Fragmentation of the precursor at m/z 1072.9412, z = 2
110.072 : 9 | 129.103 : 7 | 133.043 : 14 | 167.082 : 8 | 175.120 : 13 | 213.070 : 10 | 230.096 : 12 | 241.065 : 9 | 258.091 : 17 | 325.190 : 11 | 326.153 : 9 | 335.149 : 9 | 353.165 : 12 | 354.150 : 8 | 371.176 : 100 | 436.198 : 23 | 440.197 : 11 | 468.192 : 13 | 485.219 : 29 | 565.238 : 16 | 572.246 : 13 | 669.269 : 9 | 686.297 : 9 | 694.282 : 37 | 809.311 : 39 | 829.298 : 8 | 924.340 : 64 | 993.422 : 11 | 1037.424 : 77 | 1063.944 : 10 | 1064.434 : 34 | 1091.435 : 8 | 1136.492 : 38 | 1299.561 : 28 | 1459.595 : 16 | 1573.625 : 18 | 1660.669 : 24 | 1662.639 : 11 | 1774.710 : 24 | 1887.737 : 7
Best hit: C[Carbamidomethyl]PLNSNC[Carbamidomethyl]YVIDDEETC[Carbamidomethyl]R
Estimated probability: 99%
Intensity explained: 88% | Cleavages seen: 15 of 16 | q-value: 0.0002 | Source protein: Merozoite surface protein 8 (PF3D7_0502400, Q8I476) | Location: 498-514
Assigned peaks: 133.043 is a1 | 175.120 is y1 | 230.096 is a2 | 258.091 is b2 | 325.190 is int PLN | 335.149 is y2 | 353.165 is b3-H2O | 371.176 is b3 | 436.198 is y3 | 468.192 is b4-NH3 | 485.219 is b4 | 565.238 is y4 | 572.246 is b5 | 669.269 is b6-NH3 | 686.297 is b6 | 694.282 is y5 | 809.311 is y6 | 829.298 is b7-NH3 | 924.340 is y7 | 1037.424 is y8 | 1063.944 is precursor-H2O++ | 1064.434 is precursor-NH3++ | 1091.435 is b9-NH3 | 1136.492 is y9 | 1299.561 is y10 | 1459.595 is y11 | 1573.625 is y12 | 1660.669 is y13 | 1774.710 is y14

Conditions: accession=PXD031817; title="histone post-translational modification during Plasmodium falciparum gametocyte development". The sample was taken from Plasmodium falciparum 3D7. Sample details: strain: 3D7; material: gametocytes; extract: acid-extracted histones, in-gel digest. Peptides were produced with trypsin as the protease. Analysis was carried out on Q Exactive Plus.